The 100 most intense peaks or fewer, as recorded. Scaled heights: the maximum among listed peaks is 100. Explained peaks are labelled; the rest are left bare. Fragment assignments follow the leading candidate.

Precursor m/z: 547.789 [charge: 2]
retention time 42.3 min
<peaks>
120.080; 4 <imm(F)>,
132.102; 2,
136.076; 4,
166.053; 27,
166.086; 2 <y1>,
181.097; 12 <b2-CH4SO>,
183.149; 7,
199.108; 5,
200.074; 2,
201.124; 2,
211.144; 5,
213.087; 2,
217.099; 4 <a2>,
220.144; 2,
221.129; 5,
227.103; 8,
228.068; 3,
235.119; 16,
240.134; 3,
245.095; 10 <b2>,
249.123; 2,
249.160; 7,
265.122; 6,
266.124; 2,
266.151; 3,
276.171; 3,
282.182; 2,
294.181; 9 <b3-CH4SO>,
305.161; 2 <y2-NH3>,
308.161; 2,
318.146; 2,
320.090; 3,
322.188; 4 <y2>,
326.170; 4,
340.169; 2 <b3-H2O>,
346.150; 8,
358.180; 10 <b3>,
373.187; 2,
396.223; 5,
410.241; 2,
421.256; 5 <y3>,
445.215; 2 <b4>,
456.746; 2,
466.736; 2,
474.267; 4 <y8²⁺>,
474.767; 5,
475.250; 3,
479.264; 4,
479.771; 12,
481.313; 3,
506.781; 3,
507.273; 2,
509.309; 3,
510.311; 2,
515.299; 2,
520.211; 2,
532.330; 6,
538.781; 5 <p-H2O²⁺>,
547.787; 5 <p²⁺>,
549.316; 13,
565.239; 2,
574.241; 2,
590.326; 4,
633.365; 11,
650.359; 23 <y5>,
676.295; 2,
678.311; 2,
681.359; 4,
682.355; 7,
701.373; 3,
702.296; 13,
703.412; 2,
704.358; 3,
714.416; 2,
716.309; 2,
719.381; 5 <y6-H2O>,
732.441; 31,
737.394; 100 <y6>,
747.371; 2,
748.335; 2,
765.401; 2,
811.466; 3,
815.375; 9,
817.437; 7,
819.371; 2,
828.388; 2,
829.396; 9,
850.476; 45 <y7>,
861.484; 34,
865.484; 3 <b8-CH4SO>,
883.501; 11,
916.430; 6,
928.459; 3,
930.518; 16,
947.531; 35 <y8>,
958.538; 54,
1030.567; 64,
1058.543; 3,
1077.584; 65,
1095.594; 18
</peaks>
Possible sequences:
  M[+15.9949]PLSTQVRF | very strong, 99%
Modifications: oxidation on M1
Chemical formula: C48H79N13O14S
Share of listed intensity explained: 32%
Bonds covered: 7 of 8
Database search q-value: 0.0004
From protein: Heparin cofactor 2 (SERPIND1, P05546)
Protein positions: 461-469
Neutral mass: 1093.563 Da
Order not shown by the fragments: T5-Q6
Probably mixed in: HPEVTPLRF, charge 2, m/z 548.30; its peaks: b2 (235.119), y6 (732.441), y7 (861.484), b8 (930.518), y8 (958.538)

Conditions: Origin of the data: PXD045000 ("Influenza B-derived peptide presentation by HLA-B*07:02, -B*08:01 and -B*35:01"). Species: Homo sapiens. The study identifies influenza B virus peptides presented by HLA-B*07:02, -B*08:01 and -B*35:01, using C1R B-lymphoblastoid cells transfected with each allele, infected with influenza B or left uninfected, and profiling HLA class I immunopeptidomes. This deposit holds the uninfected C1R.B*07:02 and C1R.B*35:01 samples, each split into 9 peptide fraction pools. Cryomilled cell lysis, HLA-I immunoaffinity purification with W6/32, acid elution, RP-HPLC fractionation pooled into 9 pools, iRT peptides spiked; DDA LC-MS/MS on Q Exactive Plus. Conditions of this sample: strain: C1R.B*35:01; material: B-lymphoblastoid cells; genotype: transfected with HLA-B*35:01; treatment: uninfected; extract: HLA class I peptides immunopurified with W6/32 antibody; fraction: pool 2. The experiment did not involve protease digestion of the sample.